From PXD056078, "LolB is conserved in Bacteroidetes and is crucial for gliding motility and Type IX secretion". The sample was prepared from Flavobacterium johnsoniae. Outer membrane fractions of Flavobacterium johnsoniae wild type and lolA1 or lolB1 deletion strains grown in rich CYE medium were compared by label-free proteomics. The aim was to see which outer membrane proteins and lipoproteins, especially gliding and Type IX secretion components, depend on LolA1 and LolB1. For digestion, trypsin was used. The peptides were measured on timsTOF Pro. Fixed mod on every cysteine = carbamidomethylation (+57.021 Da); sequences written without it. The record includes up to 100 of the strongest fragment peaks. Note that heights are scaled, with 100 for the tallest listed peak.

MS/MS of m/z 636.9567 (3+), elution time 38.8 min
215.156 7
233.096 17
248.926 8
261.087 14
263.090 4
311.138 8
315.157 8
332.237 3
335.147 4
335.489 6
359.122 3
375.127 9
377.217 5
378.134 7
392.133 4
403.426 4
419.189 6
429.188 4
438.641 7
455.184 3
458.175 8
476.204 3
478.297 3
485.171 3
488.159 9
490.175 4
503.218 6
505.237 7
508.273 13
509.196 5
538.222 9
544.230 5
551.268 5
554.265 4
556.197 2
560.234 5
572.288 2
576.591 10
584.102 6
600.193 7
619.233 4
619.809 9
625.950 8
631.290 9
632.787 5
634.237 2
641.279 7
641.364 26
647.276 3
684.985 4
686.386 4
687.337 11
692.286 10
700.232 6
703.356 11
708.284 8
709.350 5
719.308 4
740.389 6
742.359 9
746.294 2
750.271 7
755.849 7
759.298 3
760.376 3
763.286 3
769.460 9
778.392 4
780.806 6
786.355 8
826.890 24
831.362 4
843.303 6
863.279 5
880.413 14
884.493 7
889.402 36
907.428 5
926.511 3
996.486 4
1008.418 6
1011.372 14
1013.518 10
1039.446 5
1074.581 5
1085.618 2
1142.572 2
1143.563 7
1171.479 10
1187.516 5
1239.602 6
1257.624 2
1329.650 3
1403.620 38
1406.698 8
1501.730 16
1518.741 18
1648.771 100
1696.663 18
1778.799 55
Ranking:
#1 MEMNFNEEDKYFLAK - near certain, 99%
Mods: none
Molecular formula: C85H125N19O27S2
Theoretical neutral mass: 1907.8434 Da
Error: +2.6 ppm
Share of listed intensity explained: 33%
Bond coverage: 9 of 14
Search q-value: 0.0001
Species: Flavobacterium johnsoniae
Fragment matches: 478.297 y4 | 641.364 y5 | 769.460 y6 | 884.493 y7 | 1013.518 y8 | 1142.572 y9 | 1648.771 y13 | 889.402 y14++ | 261.087 b2 | 392.133 b3 | 996.486 y8-NH3 | 1239.602 y10-NH3 | 619.809 y10-H2O++ | 880.413 y14-H2O++ | 488.159 b4-H2O | 750.271 b6-NH3 | 780.806 b12-H2O++ | 233.096 a2 | 631.290 precursor-NH3+++